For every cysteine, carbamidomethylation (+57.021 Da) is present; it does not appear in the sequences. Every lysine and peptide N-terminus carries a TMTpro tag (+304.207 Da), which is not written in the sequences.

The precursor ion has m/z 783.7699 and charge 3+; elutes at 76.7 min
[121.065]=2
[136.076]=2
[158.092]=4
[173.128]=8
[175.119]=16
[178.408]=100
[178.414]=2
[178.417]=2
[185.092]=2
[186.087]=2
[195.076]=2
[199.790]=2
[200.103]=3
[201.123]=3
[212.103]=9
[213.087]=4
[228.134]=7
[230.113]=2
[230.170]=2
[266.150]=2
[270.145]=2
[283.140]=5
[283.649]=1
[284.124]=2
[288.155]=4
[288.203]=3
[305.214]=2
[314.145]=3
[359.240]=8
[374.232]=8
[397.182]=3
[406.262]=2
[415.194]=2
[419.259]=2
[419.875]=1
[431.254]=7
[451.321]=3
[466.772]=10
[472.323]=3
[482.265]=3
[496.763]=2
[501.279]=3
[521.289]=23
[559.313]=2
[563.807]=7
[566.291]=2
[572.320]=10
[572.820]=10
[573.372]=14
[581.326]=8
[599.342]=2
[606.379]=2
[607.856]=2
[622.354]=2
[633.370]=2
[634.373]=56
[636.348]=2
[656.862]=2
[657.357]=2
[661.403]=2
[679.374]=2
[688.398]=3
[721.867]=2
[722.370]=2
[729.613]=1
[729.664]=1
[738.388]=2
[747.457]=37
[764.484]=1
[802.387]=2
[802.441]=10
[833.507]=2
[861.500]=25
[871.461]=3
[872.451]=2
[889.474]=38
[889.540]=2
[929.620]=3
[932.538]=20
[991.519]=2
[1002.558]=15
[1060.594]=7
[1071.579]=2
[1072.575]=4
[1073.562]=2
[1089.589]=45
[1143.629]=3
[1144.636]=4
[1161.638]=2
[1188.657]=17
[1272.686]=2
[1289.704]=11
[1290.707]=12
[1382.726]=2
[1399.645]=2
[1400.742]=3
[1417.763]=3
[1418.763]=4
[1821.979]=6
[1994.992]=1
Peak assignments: 158.092 y1-NH3; 173.128 TV-CO internal; 175.119 y1; 186.087 NA internal; 200.103 AQ internal; 201.123 TV internal; 212.103 QT-H2O internal; 228.134 LN internal; 230.113 QT internal; 270.145 TVS-H2O internal; 288.155 TVS internal; 288.203 y2; 305.214 cleaved tag; 314.145 NAQ internal; 359.240 y3; 406.262 b1; 415.194 NAQT internal; 472.323 y4; 521.289 b2; 573.372 y5; 606.379 a3; 634.373 b3; 636.348 y12-H2O^2; 688.398 y6; 747.457 b4; 802.441 y7; 833.507 a5; 861.500 b5; 871.461 y8-H2O; 872.451 y8-NH3; 889.474 y8; 932.538 b6; 1002.558 y9; 1060.594 b7; 1071.579 y10-H2O; 1089.589 y10; 1143.629 b8-H2O; 1144.636 b8-H2O isotope; 1161.638 b8; 1188.657 y11; 1272.686 y12-NH3; 1289.704 y12; 1290.707 y12 isotope; 1400.742 y13-NH3; 1417.763 y13; 1418.763 y13 isotope
Proposed peptide: TDILNAQTVSLSNDTIAIR
Certainty: 99%
Mods: only the fixed ones; Molecular formula: C94[13C]7H174N26[15N]2O35; Calculated mass: 2348.2872 Da; Error: +0.3 ppm; Matched intensity: 64%; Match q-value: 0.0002; From protein: Intraflagellar transport protein 80 homolog (IFT80, Q9P2H3); Residues: 414-432; Species: Homo sapiens; Precursor neutral mass: 2348.288 Da; Residues the ladder does not order: none

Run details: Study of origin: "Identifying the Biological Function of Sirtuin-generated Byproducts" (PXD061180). Source species: Homo sapiens. The sample: strain: HCT116; material: cell lysate; extract: soluble fraction after 48-58 °C heat gradient; multiplexed treatments: water control, O-acetyl-ADP-ribose, ADP-ribose, nicotinamide, NAD, AMP (1 mM each). Protein digestion was performed with trypsin. Setup: Orbitrap Fusion Lumos, HCD.